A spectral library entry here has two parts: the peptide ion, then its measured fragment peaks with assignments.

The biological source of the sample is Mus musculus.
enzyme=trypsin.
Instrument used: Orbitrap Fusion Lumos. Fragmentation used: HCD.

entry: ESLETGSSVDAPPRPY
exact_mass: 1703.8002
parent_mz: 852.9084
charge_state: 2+
mz: [148.060, 199.071, 213.086, 217.082, 243.134, 260.754, 266.150, 279.134, 294.144, 312.155, 330.166, 344.181, 413.204, 431.215, 435.237, 441.198, 447.098, 459.209, 470.225, 488.232, 497.230, 524.236, 532.288, 542.247, 547.235, 557.258, 581.258, 599.268, 612.313, 618.276, 629.341, 668.282, 686.300, 700.231, 700.379, 711.294, 741.172, 747.314, 755.321, 773.331, 815.406, 830.381, 843.896, 872.399, 914.474, 968.485, 974.500, 991.242, 1001.505, 1005.432, 1040.455, 1058.461, 1076.473, 1088.536, 1127.545, 1145.559, 1202.640, 1228.595, 1246.608, 1357.638, 1375.493, 1375.649, 1426.685, 1515.195]
intensity: [2.33, 6.92, 2.24, 6.88, 7.01, 1.81, 6.35, 6.10, 5.81, 14.21, 9.37, 3.53, 3.92, 1.71, 2.31, 5.58, 2.05, 8.36, 1.75, 1.93, 2.00, 3.44, 10.51, 7.60, 3.47, 2.02, 5.63, 5.24, 2.93, 2.41, 100.00, 3.34, 4.34, 1.81, 44.07, 2.36, 1.92, 1.73, 5.23, 2.20, 32.93, 2.86, 2.23, 1.91, 11.88, 1.97, 3.18, 1.88, 19.21, 3.23, 3.60, 4.64, 3.13, 21.13, 3.05, 48.88, 2.16, 3.49, 58.11, 2.99, 1.95, 17.15, 4.54, 1.82]
annotation: [null, "b2-H2O+", null, "b2+", "int(LE)", null, "int(APP)", "y2+", null, "b3-H2O+", "b3+", "int(LET)", null, "a4+", "y3+", "b4-H2O+", null, "b4+", null, null, null, null, "y4+", "b5-H2O+", null, null, null, "b6-H2O+", "y5-NH3+", null, "y5+", null, "b7-H2O+", null, "y6+", null, null, null, null, "b8-H2O+", "y7+", null, "precursor-H2O++", "b9-H2O+", "y8+", null, null, null, "y9+", "b10+", null, "b11-H2O+", "b11+", "y10+", "y11-H2O+", "y11+", null, "y12-H2O+", "y12+", "y13-H2O+", null, "y13+", "b14+", null]
Confidence in the match: 99%